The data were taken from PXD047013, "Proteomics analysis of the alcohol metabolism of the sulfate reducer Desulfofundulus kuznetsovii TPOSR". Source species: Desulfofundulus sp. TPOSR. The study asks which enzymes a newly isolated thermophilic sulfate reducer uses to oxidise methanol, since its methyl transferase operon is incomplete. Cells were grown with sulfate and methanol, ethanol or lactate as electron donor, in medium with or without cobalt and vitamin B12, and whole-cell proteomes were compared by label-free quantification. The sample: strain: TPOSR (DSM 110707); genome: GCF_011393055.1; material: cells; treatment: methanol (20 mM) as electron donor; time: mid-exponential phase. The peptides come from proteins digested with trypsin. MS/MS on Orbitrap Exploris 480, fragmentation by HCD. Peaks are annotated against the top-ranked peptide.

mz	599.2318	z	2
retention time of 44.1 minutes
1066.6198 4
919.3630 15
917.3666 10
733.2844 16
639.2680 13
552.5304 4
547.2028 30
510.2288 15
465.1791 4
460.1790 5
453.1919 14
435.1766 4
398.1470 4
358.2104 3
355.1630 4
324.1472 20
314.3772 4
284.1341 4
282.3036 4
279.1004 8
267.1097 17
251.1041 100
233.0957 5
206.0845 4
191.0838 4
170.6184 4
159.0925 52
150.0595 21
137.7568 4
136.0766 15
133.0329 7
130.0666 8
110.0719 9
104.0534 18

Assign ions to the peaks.
150.0595 -> y1 +M; 547.2028 -> y4 +HEM; 733.2844 -> y5 +W; 919.3630 -> y6 +W; 279.1004 -> b2 +DY; 465.1791 -> b3 +W; 917.3666 -> b6 +WHE; 251.1041 -> a2; 267.1097 -> internal HE; 324.1472 -> internal WH; 435.1766 -> internal WHE-H2O; 453.1919 -> internal WHE; 510.2288 -> internal WWH; 639.2680 -> internal WWHE; 104.0534 -> imm. M; 110.0719 -> imm. H; 136.0766 -> imm. Y; 159.0925 -> imm. W

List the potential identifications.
{"DYWWHEMM": "99%"}